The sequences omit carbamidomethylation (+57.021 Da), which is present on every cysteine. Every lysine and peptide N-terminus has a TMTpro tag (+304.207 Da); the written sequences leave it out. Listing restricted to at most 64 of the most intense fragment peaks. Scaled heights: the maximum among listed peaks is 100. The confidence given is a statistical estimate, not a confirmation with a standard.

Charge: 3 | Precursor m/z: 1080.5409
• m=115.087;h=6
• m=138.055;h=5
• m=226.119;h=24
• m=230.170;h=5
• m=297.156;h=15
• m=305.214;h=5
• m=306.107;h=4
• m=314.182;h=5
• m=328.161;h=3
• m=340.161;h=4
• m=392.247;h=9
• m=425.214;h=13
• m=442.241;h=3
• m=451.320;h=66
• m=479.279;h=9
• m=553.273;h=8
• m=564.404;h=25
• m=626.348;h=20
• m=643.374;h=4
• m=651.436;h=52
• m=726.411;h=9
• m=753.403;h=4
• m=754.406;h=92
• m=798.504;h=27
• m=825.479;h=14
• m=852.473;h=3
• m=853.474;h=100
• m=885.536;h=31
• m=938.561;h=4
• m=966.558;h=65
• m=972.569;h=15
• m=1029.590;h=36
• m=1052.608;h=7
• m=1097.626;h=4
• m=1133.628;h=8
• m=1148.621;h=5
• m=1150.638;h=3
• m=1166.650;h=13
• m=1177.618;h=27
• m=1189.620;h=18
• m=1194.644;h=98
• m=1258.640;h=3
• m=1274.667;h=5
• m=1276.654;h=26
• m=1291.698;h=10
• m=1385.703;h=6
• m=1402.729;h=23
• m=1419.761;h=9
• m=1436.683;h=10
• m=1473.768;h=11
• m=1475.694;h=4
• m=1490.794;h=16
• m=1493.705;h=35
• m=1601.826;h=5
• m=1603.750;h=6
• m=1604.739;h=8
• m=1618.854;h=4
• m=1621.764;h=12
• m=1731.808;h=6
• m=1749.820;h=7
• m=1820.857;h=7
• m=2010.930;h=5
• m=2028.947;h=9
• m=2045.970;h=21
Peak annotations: 451.320 y1 +K, 564.404 y2 +I, 651.436 y3 +S, 798.504 y4 +F, 885.536 y5 +S, 972.569 y6 +S, 1029.590 y7 +G, 1189.620 y8 +C, 1276.654 y9 +S, 1436.683 y10 +C, 1493.705 y11 +G, 1621.764 y12 +Q, 1749.820 y13 +Q, 1820.857 y14 +A, 2045.970 y16 +PQ, 392.247 b1 +S, 479.279 b2 +S, 626.348 b3 +F, 754.406 b4 +Q, 853.474 b5 +V, 966.558 b6 +L, 1194.644 b8 +NN, 1291.698 b9 +P, 1419.761 b10 +Q, 1490.794 b11 +A, 1618.854 b12 +Q, 1258.640 y9-H2O, 1475.694 y11-H2O, 1603.750 y12-H2O, 1604.739 y12-NH3, 1731.808 y13-H2O, 2028.947 y16-NH3, 1177.618 b8-NH3, 1274.667 b9-NH3, 1402.729 b10-NH3, 1473.768 b11-NH3, 1601.826 b12-NH3, 726.411 a4, 825.479 a5, 938.561 a6, 1166.650 a8, 226.119 int. PQ, 297.156 int. PQA, 328.161 int. QAQ, 340.161 int. NPQ, 425.214 int. PQAQ, 553.273 int. PQAQQ, 305.214 intact tag
Possible sequences:
* SSFQVLNNPQAQQGCSCGSSFSIK (99%)
Mods: only the fixed ones | Molecular formula: C125[13C]14H221N35[15N]4O45S2 | Calculated mass: 3238.5996 Da | Precursor mass error: +0.4 ppm | Matched intensity: 93% | Backbone bonds with an ion: 22 of 23 | From protein: Iron-sulfur cluster assembly 2 homolog, mitochondrial (Isca2, A0A8I5ZSL2) | Organism: Rattus norvegicus | Stretches of unproven order: none

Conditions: Organism: Rattus norvegicus. Experimental condition: material: hippocampus; time: young adult (8 weeks old at start); tmt mix: ethanol gavage and water gavage rats; fraction: 12. The proteins had been digested by trypsin. Data were collected on Q Exactive HF.